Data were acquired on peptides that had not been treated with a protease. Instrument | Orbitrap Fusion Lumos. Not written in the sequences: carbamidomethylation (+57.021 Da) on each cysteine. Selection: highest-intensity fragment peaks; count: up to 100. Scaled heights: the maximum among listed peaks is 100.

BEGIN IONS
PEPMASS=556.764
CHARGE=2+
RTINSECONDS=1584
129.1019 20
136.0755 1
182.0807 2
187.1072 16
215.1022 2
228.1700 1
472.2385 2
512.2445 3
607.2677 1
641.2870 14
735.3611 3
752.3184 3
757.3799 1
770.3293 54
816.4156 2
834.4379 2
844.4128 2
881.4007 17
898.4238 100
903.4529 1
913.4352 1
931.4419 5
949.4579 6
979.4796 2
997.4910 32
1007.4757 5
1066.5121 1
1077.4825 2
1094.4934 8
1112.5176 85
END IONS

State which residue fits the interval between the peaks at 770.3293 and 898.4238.
The observed gap, 128.0945, agrees with the residue mass of lysine (K), 128.0950.

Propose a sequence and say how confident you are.
DVKEERSSY
Conf.: 99%

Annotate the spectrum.
136.0755 → imm. Y
182.0807 → y1
187.1072 → a2
215.1022 → b2
228.1700 → int(VK)
472.2385 → b4
512.2445 → y4
641.2870 → y5
752.3184 → y6-H2O
757.3799 → b6
770.3293 → y6
816.4156 → a7
844.4128 → b7
881.4007 → y7-NH3
898.4238 → y7
903.4529 → a8
913.4352 → b8-H2O
931.4419 → b8
979.4796 → y8-H2O
997.4910 → y8
1112.5176 → p

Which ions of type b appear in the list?
b2, b4, b6, b7 and b8.

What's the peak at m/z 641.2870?
m/z 641.2870 is labelled y5, which refers to the last 5 residues (ERSSY), charge 1+.

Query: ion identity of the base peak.
m/z 898.4238 represents y7, namely the last 7 residues (KEERSSY), charge 1+.

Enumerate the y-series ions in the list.
y1, y4, y5, y6, y7 and y8.